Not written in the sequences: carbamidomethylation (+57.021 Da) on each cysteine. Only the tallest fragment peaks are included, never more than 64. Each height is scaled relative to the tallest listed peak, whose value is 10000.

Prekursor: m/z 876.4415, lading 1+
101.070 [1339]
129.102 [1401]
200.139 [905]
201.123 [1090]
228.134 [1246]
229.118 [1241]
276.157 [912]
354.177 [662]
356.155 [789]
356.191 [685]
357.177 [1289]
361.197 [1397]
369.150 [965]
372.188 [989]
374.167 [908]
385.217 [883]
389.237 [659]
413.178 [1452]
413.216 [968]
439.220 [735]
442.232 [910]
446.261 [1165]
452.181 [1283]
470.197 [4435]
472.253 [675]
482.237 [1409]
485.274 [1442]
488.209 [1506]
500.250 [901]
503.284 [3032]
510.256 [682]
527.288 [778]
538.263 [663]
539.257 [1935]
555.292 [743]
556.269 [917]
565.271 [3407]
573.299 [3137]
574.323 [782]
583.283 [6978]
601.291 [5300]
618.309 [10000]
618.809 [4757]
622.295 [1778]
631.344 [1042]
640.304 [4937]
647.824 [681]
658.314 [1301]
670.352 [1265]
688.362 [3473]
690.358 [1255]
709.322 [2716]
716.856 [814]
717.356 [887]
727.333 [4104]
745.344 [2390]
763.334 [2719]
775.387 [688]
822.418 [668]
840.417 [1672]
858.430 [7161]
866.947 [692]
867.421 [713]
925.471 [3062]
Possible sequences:
1. TSGGAGGLGSL | 0.99
PTMs: none | Molecular formula: C35H61N11O15 | Explained intensity: 51% | Bonds covered: 10 of 10 | From protein: Desmin (Des, P31001)
Explained peaks: 201.123 (y2-18) | 228.134 (internal-GGL) | 276.157 (y3) | 356.155 (b5-18) | 374.167 (b5) | 389.237 (y4) | 413.178 (b6-18) | 446.261 (y5) | 470.197 (b7-18) | 485.274 (y6-18) | 488.209 (b7) | 503.284 (y6) | 573.299 (a8) | 574.323 (y7) | 583.283 (b8-18) | 601.291 (b8) | 631.344 (y8) | 640.304 (b9-18) | 658.314 (b9) | 670.352 (y9-18) | 688.362 (y9) | 717.356 (a10) | 727.333 (b10-18) | 745.344 (b10) | 775.387 (y10) | 858.430 (precursor-18)

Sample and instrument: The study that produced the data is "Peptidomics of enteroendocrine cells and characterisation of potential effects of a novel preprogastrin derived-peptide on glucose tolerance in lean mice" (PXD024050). This one is from Mus musculus. Enzyme field: none; sample not digested. The instrument in this experiment was Q Exactive.